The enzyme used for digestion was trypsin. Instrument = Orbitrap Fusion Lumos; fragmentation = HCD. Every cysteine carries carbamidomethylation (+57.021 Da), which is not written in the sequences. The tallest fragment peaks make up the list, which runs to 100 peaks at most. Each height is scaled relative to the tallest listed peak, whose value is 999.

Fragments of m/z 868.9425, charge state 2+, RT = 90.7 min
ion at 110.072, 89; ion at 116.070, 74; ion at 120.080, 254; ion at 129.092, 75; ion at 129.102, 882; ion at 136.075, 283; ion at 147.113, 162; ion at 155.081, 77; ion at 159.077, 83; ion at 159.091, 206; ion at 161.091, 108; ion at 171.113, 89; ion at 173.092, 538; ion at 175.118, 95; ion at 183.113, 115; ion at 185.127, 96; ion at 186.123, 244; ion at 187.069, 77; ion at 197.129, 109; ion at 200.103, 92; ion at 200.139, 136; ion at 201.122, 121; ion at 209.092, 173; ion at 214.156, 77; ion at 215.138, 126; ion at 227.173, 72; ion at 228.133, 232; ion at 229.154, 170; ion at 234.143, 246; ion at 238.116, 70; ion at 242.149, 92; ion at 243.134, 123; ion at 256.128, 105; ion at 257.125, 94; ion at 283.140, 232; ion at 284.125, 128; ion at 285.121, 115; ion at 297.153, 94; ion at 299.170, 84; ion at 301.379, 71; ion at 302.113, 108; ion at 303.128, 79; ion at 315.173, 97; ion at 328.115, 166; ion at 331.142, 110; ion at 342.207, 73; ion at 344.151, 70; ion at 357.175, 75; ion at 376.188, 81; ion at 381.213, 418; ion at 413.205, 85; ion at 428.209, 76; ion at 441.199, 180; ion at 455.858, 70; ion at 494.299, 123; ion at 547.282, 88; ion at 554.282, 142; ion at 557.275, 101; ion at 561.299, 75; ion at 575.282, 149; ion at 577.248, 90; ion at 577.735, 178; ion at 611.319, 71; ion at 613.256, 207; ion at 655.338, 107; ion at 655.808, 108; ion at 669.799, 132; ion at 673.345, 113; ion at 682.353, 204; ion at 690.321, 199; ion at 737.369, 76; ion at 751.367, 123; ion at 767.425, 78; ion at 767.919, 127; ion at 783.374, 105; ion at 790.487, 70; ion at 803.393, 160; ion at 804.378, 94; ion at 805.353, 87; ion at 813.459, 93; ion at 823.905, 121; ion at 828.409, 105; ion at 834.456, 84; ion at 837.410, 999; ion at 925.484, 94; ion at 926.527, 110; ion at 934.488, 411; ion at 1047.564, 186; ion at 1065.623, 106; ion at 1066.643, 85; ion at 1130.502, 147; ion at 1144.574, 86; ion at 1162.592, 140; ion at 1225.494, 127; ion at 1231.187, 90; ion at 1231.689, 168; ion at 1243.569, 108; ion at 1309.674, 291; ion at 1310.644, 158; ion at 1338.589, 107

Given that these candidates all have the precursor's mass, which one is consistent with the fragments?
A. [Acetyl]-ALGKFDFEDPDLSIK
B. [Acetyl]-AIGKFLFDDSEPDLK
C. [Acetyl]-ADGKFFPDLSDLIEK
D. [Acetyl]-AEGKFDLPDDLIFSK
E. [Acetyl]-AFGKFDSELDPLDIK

Result: D, [Acetyl]-AEGKFDLPDDLIFSK.

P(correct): 0.99
Explained peaks:
147.11,y1
234.14,y2
381.21,y3
494.30,y4
934.49,y8
1047.56,y9
1162.59,y10
1309.67,y11
655.34,y11 2+
428.21,b4
575.28,b5
690.32,b6
803.39,b7
1130.50,b10
1243.57,b11
129.10,y1-H2O
1144.57,y10-H2O
557.28,b5-H2O
328.12,int(PDD)
376.19,int(FDL)
441.20,int(DLPD)
554.28,int(PDDLI)
120.08,Imm-F